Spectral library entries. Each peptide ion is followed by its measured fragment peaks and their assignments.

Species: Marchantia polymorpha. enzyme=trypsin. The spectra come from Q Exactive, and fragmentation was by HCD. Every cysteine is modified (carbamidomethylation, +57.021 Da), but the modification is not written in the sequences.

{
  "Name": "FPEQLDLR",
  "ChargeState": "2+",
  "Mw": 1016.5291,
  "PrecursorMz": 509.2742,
  "masses": [101.071, 102.055, 106.348, 110.071, 114.343, 115.087, 120.081, 129.103, 130.066, 132.102, 136.076, 143.082, 143.118, 145.098, 147.114, 150.059, 155.082, 173.093, 173.129, 175.120, 197.129, 199.109, 199.180, 201.124, 204.067, 217.135, 221.963, 227.103, 229.119, 229.156, 233.168, 239.972, 245.130, 249.127, 261.159, 279.173, 288.203, 301.153, 347.204, 355.161, 403.235, 406.730, 435.739, 446.272, 516.320, 529.262, 538.116, 583.261, 630.309, 635.781, 644.376, 673.503, 677.295, 705.806, 722.822, 731.840, 750.327, 761.396, 773.424, 774.417, 870.462],
  "heights": [8, 17, 5, 10, 5, 17, 95, 28, 6, 17, 16, 18, 7, 7, 9, 13, 11, 7, 20, 32, 9, 17, 7, 25, 6, 19, 12, 23, 22, 7, 29, 13, 17, 24, 40, 6, 100, 9, 20, 10, 9, 7, 58, 21, 8, 7, 7, 10, 8, 8, 30, 6, 9, 8, 8, 6, 10, 9, 35, 8, 20],
  "label": ["immonium Q", "immonium E", "", "", "", "", "immonium F", "", "", "", "", "", "", "", "", "", "", "", "", "y(1)", "", "", "", "", "", "a(2)", "", "", "", "", "", "", "b(2)", "", "", "", "y(2)", "", "", "int. PEQ", "y(3)", "", "y(7)²⁺", "", "y(4)", "", "", "", "", "", "y(5)", "", "", "", "", "", "", "", "y(6)", "", "y(7)"]
}
How sure: 99%